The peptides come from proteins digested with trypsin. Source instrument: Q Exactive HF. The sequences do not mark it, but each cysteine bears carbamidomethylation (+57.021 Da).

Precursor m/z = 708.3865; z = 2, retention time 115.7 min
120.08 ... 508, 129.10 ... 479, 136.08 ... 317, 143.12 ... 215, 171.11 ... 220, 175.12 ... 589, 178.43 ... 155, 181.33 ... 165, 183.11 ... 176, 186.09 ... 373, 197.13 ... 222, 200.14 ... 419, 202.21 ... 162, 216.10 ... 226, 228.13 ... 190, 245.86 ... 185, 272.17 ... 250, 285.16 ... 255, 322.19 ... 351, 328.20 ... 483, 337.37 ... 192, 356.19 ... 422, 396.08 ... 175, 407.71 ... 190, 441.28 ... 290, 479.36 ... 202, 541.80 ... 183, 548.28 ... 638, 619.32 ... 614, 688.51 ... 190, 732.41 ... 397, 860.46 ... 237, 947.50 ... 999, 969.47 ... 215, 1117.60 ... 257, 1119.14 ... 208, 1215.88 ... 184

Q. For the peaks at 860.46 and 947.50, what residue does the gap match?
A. Here the gap is 87.04, a match for serine (S) with its residue mass of 87.03.

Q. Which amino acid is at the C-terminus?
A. Arginine, R.

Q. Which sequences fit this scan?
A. AGGLGISQLAPEFR
Match confidence: near certain
Close rivals: nothing close

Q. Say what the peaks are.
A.
- immonium F, 120.08
- int(GL-CO), 143.12
- int(GL), 171.11
- y1, 175.12
- b3, 186.09
- int(SQ), 216.10
- int(GGL), 228.13
- int(GGLG), 285.16
- y2, 322.19
- a5, 328.20
- b5, 356.19
- y4, 548.28
- y5, 619.32
- y6, 732.41
- y7, 860.46
- y8, 947.50
- y10, 1117.60